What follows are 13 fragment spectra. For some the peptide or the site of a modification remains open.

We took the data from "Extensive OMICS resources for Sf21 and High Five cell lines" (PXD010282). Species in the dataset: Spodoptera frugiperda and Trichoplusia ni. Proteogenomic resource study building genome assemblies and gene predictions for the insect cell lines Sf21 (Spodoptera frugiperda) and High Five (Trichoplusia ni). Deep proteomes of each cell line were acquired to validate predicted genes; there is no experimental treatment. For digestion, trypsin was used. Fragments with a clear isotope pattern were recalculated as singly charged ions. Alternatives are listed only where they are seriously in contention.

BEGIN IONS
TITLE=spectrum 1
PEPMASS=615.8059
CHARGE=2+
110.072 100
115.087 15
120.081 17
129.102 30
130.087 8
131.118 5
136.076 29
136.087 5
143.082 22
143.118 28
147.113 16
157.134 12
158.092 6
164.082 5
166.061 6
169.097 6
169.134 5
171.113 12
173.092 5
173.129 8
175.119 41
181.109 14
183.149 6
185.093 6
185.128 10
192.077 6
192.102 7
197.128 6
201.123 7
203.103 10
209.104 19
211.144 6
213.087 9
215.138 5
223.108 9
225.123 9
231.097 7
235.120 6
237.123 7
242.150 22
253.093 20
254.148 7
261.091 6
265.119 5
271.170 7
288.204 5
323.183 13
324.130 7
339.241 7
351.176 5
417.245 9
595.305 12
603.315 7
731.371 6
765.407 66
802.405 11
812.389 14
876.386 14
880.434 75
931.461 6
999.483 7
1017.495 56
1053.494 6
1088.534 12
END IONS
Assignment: AAAHDGIC[+57.0215]FLR
Conf.: 99%
Other possibilities: none
Formula: C53H83N17O15S; Theoretical neutral mass: 1229.5975 Da; Neutral mass: 1229.597 Da
Peaks accounted for: 175.12 -> y1 +R, 288.20 -> y2 +L, 595.31 -> y4 +C[+57.0215]F, 765.41 -> y6 +GI, 880.43 -> y7 +D, 1017.50 -> y8 +H, 1088.53 -> y9 +A, 143.08 -> b2 +AA, 351.18 -> b4 +AH, 158.09 -> y1-NH3, 999.48 -> y8-H2O, 115.09 -> a2, 323.18 -> a4, 143.12 -> int(GI-CO), 171.11 -> int(GI), 181.11 -> int(AH-CO), 209.10 -> int(AH), 253.09 -> int(HD), 324.13 -> int(AHD), 110.07 -> imm H, 120.08 -> imm F

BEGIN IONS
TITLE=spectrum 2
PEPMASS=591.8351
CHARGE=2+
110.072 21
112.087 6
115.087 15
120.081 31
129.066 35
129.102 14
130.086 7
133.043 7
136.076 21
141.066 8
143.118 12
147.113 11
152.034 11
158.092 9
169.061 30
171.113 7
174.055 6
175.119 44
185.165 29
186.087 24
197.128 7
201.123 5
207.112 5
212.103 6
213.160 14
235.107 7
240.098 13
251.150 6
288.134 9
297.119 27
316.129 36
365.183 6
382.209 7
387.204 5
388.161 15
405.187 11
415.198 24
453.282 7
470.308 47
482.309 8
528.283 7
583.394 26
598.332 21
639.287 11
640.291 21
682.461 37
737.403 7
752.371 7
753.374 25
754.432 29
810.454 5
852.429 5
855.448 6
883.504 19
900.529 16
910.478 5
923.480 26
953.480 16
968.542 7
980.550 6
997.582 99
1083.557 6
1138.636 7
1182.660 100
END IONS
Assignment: GQPW[+31.9898]VLPVVR
Conf.: 90%
Other possibilities: none
Formula: C55H87N15O14; Theoretical neutral mass: 1181.6557 Da; Neutral mass: 1181.656 Da
Peaks accounted for: 175.12 -> y1 +R, 470.31 -> y4 +PVV, 583.39 -> y5 +L, 682.46 -> y6 +V, 900.53 -> y7 +W[+31.9898], 997.58 -> y8 +P, 186.09 -> b2 +GQ, 453.28 -> y4-NH3, 883.50 -> y7-NH3, 980.55 -> y8-NH3, 169.06 -> b2-NH3, 158.09 -> a2, 1182.66 -> prec, 415.20 -> int(PW[+31.9898]V), 528.28 -> int(PW[+31.9898]VL), 112.09 -> imm R-NH3

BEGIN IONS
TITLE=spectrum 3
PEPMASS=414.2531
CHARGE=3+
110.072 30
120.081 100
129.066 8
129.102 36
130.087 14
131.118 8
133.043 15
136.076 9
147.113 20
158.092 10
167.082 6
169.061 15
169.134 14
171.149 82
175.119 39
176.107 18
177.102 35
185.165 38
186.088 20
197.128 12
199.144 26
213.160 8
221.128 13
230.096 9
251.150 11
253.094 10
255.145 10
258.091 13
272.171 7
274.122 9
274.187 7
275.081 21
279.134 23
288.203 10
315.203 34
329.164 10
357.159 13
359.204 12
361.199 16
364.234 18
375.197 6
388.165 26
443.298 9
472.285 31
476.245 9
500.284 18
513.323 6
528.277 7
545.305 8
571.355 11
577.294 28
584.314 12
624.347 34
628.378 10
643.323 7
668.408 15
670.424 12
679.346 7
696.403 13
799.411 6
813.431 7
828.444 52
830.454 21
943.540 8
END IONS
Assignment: VVVLC[+57.0215]NLKPAK
Conf.: 99%
Other possibilities: none
Formula: C56H101N15O14S; Theoretical neutral mass: 1239.7373 Da; Neutral mass: 1239.737 Da
Peaks accounted for: 147.11 -> y1 +K, 315.20 -> y3 +PA, 443.30 -> y4 +K, 670.42 -> y6 +NL, 830.45 -> y7 +C[+57.0215], 943.54 -> y8 +L, 199.14 -> b2 +VV, 129.10 -> y1-H2O, 130.09 -> y1-NH3, 813.43 -> y7-NH3, 171.15 -> a2, 133.04 -> imm C(cam)

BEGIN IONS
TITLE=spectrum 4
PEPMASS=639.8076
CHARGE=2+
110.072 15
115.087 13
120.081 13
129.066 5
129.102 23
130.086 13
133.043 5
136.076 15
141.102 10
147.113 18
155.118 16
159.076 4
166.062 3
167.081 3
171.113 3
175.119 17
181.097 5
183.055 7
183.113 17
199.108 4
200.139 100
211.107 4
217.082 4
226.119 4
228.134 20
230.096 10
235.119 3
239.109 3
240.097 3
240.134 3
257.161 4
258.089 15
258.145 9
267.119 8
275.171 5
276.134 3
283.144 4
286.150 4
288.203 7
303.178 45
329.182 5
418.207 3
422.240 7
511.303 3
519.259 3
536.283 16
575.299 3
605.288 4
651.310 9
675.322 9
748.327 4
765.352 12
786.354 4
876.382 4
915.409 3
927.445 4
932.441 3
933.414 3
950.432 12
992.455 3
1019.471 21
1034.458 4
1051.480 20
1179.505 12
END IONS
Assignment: NITGQNN[+0.9840]NFQK
Conf.: 95%
Other possibilities: none
Formula: C53H83N17O20; Theoretical neutral mass: 1277.6000 Da; Neutral mass: 1277.601 Da
Peaks accounted for: 147.11 -> y1 +K, 275.17 -> y2 +Q, 422.24 -> y3 +F, 536.28 -> y4 +N, 651.31 -> y5 +N[+0.9840], 765.35 -> y6 +N, 950.43 -> y8 +GQ, 1051.48 -> y9 +T, 228.13 -> b2 +NI, 329.18 -> b3 +T, 129.10 -> y1-H2O, 130.09 -> y1-NH3, 257.16 -> y2-H2O, 258.15 -> y2-NH3, 519.26 -> y4-NH3, 748.33 -> y6-NH3, 876.38 -> y7-NH3, 933.41 -> y8-NH3, 1034.46 -> y9-NH3, 211.11 -> b2-NH3, 200.14 -> a2, 159.08 -> int(TG), 276.13 -> int(FQ), 120.08 -> imm F

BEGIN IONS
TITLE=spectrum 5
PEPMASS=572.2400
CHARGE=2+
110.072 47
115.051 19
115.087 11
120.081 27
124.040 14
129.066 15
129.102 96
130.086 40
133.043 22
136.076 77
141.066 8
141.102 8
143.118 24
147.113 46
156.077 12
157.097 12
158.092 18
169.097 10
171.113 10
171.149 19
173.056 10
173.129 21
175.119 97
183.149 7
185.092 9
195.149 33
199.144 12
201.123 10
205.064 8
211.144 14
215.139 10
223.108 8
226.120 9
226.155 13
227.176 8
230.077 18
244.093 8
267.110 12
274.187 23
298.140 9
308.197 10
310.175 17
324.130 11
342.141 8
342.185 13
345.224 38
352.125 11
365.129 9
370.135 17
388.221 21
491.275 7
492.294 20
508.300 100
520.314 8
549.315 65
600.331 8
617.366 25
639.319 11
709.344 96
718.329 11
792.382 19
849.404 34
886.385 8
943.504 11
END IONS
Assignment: GGDGM[+15.9949]C[+57.0215]GFAVR isolated at M+1
Conf.: 99%
Other possibilities: none
Formula: C45H71N15O16S2; Theoretical neutral mass: 1141.4645 Da; Neutral mass: 1142.465 Da (M+1 peak)
Peaks accounted for: 175.12 -> y1 +R, 274.19 -> y2 +V, 345.22 -> y3 +A, 492.29 -> y4 +F, 549.32 -> y5 +G, 709.34 -> y6 +C[+57.0215], 115.05 -> b2 +GG, 230.08 -> b3 +D, 158.09 -> y1-NH3, 792.38 -> y7-CH4SO, 849.40 -> y8-CH4SO, 370.14 -> b5-CH4SO, 365.13 -> int(C[+57.0215]GF), 120.08 -> imm F, 133.04 -> imm C(cam)

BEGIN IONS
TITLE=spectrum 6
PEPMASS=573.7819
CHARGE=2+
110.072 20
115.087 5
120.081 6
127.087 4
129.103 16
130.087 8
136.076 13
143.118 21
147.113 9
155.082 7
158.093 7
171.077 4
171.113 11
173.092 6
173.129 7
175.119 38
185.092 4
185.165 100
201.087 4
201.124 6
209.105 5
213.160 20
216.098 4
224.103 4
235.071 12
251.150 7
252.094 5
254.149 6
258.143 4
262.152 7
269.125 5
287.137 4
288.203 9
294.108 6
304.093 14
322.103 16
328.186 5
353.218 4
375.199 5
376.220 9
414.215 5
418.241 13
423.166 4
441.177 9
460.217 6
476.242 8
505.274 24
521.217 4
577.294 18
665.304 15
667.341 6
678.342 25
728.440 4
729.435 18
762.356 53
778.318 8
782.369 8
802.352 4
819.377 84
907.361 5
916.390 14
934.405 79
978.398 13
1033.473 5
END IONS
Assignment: LVDGPC[+57.0215]SGVSR
Conf.: 99%
Other possibilities: none
Formula: C46H79N15O17S; Theoretical neutral mass: 1145.5499 Da; Neutral mass: 1145.549 Da
Peaks accounted for: 175.12 -> y1 +R, 262.15 -> y2 +S, 418.24 -> y4 +GV, 505.27 -> y5 +S, 665.30 -> y6 +C[+57.0215], 762.36 -> y7 +P, 819.38 -> y8 +G, 934.41 -> y9 +D, 1033.47 -> y10 +V, 213.16 -> b2 +LV, 328.19 -> b3 +D, 158.09 -> y1-NH3, 802.35 -> y8-NH3, 916.39 -> y9-H2O, 185.17 -> a2, 127.09 -> int(GP-CO), 155.08 -> int(GP)

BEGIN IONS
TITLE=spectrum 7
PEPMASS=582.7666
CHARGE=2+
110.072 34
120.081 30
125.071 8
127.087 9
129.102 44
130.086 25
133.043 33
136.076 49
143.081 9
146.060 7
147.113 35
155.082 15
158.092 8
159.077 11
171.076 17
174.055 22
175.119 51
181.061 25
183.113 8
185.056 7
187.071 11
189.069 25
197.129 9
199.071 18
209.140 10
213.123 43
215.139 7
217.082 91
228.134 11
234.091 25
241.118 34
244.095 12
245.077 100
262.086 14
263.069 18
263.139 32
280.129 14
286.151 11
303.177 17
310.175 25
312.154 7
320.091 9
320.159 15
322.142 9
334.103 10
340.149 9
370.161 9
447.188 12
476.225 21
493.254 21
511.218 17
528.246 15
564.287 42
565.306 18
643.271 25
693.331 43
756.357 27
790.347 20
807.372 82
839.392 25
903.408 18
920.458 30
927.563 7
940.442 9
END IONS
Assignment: DELNEAW[+3.9949]QR
Conf.: 90%
Other possibilities: none
Formula: C48H73N15O19; Theoretical neutral mass: 1163.5207 Da; Neutral mass: 1163.519 Da
Peaks accounted for: 175.12 -> y1 +R, 303.18 -> y2 +Q, 493.25 -> y3 +W[+3.9949], 564.29 -> y4 +A, 693.33 -> y5 +E, 807.37 -> y6 +N, 920.46 -> y7 +L, 245.08 -> b2 +DE, 158.09 -> y1-NH3, 286.15 -> y2-NH3, 476.23 -> y3-NH3, 790.35 -> y6-NH3, 340.15 -> b3-H2O, 217.08 -> a2

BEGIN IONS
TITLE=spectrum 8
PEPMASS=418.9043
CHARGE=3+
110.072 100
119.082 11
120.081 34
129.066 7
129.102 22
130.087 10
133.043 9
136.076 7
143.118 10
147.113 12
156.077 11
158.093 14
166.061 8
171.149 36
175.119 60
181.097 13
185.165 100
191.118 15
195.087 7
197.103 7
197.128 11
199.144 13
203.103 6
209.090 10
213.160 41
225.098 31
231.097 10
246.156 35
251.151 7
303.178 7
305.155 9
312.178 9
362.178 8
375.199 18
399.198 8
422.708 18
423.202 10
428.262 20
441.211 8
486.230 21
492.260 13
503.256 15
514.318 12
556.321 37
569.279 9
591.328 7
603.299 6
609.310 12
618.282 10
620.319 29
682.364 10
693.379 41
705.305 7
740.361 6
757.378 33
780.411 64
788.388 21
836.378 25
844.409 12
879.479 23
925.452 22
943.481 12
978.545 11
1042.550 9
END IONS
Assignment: VLVVSHQAVM[+15.9949]R
Conf.: 99%
Other possibilities: none
Formula: C54H95N17O15S; Theoretical neutral mass: 1253.6914 Da; Neutral mass: 1253.691 Da
Peaks accounted for: 175.12 -> y1 +R, 492.26 -> y4 +AVM[+15.9949], 620.32 -> y5 +Q, 757.38 -> y6 +H, 844.41 -> y7 +S, 422.71 -> y7²⁺, 943.48 -> y8 +V, 1042.55 -> y9 +V, 213.16 -> b2 +VL, 158.09 -> y1-NH3, 428.26 -> y4-CH4SO, 556.32 -> y5-CH4SO, 693.38 -> y6-CH4SO, 780.41 -> y7-CH4SO, 879.48 -> y8-CH4SO, 978.55 -> y9-CH4SO, 185.17 -> a2, 110.07 -> imm H

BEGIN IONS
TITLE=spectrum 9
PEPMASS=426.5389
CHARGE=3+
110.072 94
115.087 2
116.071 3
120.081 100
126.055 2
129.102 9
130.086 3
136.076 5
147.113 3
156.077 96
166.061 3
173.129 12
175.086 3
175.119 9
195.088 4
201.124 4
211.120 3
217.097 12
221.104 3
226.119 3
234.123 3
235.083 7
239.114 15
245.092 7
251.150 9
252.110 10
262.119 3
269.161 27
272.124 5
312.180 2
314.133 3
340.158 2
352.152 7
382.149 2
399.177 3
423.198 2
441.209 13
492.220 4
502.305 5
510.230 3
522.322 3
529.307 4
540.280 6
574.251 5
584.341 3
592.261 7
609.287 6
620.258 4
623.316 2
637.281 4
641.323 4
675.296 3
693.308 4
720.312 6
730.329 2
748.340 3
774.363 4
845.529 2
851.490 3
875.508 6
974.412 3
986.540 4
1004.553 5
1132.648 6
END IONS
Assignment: FNHTHTVGDLH
Conf.: 99%
Other possibilities: none
Formula: C56H80N18O17; Theoretical neutral mass: 1276.5949 Da; Neutral mass: 1276.595 Da
Peaks accounted for: 156.08 -> y1 +H, 269.16 -> y2 +L, 441.21 -> y4 +GD, 540.28 -> y5 +V, 641.32 -> y6 +T, 262.12 -> b2 +FN, 399.18 -> b3 +H, 637.28 -> b5 +TH, 251.15 -> y2-H2O, 423.20 -> y4-H2O, 623.32 -> y6-H2O, 245.09 -> b2-NH3, 382.15 -> b3-NH3, 620.26 -> b5-NH3, 234.12 -> a2, 609.29 -> a5, 173.13 -> int(TV-CO), 201.12 -> int(TV), 211.12 -> int(HT-CO), 221.10 -> int(HT-H2O), 239.11 -> int(HT), 252.11 -> int(NH), 272.12 -> int(VGD), 110.07 -> imm H, 120.08 -> imm F

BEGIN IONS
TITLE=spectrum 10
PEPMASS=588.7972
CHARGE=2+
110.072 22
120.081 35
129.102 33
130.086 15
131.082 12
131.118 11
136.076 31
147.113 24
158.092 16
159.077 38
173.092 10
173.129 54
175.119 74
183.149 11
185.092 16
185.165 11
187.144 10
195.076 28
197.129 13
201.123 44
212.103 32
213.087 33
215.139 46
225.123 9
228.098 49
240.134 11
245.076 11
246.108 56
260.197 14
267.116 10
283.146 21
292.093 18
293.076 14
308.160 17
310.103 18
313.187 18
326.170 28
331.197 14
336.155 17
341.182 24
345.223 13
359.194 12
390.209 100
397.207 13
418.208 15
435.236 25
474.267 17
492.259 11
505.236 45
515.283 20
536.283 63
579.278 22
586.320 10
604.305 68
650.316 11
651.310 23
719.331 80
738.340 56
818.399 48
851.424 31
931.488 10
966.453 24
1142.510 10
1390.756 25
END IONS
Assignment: TGSLVDVN[+0.9840]QSR
Conf.: 98%
Other possibilities: none
Formula: C47H81N15O20; Theoretical neutral mass: 1175.5782 Da; Neutral mass: 1175.580 Da
Peaks accounted for: 175.12 -> y1 +R, 390.21 -> y3 +QS, 505.24 -> y4 +N[+0.9840], 604.31 -> y5 +V, 719.33 -> y6 +D, 818.40 -> y7 +V, 931.49 -> y8 +L, 159.08 -> b2 +TG, 246.11 -> b3 +S, 359.19 -> b4 +L, 158.09 -> y1-NH3, 228.10 -> b3-H2O, 341.18 -> b4-H2O, 131.08 -> a2, 331.20 -> a4

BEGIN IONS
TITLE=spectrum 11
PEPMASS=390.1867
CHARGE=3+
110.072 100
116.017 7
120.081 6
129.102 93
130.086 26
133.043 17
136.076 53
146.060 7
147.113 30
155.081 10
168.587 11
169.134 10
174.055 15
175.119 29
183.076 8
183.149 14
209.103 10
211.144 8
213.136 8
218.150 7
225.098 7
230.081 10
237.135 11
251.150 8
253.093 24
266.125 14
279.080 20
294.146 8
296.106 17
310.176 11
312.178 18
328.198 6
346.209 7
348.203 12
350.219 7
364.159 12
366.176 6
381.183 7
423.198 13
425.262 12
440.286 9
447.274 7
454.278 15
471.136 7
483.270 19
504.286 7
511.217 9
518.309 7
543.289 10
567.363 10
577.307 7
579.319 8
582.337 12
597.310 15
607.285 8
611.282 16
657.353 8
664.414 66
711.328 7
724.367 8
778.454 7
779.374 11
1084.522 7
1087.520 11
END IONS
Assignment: C[+57.0215]YM[+15.9949]LVHQAK isolated at M+3
Conf.: 80%
Other possibilities: none
Neutral mass: 1167.538 Da (M+3 peak)
Peaks accounted for: 147.11 -> y1 +K, 218.15 -> y2 +A, 346.21 -> y3 +Q, 483.27 -> y4 +H, 582.34 -> y5 +V, 471.14 -> b3 +C[+57.0215]YM[+15.9949], 129.10 -> y1-H2O, 130.09 -> y1-NH3, 328.20 -> y3-H2O, 778.45 -> y7-CH4SO, 133.04 -> a1, 296.11 -> a2, 350.22 -> int(LVH), 110.07 -> imm H, 136.08 -> imm Y

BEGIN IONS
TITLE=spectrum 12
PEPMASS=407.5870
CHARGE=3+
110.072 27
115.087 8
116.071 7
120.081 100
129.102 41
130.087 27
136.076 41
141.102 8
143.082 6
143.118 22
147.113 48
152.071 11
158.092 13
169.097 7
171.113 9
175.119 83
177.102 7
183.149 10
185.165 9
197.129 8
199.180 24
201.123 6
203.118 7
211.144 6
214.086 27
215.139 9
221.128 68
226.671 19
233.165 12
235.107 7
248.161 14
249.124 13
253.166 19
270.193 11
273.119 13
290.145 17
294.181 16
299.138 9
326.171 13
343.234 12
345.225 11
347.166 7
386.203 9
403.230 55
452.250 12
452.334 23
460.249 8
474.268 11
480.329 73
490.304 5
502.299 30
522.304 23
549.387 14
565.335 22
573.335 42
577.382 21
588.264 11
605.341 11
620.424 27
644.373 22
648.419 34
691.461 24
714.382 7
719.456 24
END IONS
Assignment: PIRIQLPDLR
Conf.: 15%
Other possibilities: PLRIQLPDLR, probability 10%
Leucine and isoleucine cannot be told apart here.
Neutral mass: 1219.739 Da
Peaks accounted for for the first candidate: 175.12 -> y1 +R, 403.23 -> y3 +DL, 211.14 -> b2 +PI, 480.33 -> b4 +RI, 158.09 -> y1-NH3, 270.19 -> y2-H2O, 386.20 -> y3-NH3, 183.15 -> a2, 452.33 -> a4

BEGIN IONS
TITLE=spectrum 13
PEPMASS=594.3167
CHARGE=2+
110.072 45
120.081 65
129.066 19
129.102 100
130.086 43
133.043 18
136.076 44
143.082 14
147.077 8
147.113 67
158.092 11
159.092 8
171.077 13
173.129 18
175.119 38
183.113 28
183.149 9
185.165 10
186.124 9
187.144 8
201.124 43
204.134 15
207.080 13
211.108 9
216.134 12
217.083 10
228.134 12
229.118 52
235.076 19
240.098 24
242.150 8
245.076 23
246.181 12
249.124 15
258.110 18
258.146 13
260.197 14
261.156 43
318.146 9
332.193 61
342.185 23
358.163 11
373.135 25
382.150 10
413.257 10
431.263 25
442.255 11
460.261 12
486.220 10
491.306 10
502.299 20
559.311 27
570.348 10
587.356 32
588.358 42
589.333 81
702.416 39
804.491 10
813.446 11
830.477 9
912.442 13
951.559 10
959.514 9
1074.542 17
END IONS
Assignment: IDEQISAVAGGK
Conf.: 99%
Other possibilities: none
Formula: C50H86N14O19; Theoretical neutral mass: 1186.6194 Da; Neutral mass: 1186.619 Da
Peaks accounted for: 147.11 -> y1 +K, 204.13 -> y2 +G, 261.16 -> y3 +G, 332.19 -> y4 +A, 431.26 -> y5 +V, 502.30 -> y6 +A, 589.33 -> y7 +S, 702.42 -> y8 +I, 830.48 -> y9 +Q, 959.51 -> y10 +E, 1074.54 -> y11 +D, 229.12 -> b2 +ID, 358.16 -> b3 +E, 486.22 -> b4 +Q, 129.10 -> y1-H2O, 130.09 -> y1-NH3, 186.12 -> y2-H2O, 813.45 -> y9-NH3, 211.11 -> b2-H2O, 201.12 -> a2, 228.13 -> int(VAG), 242.15 -> int(AVA), 258.15 -> int(SAV), 373.14 -> int(DEQ)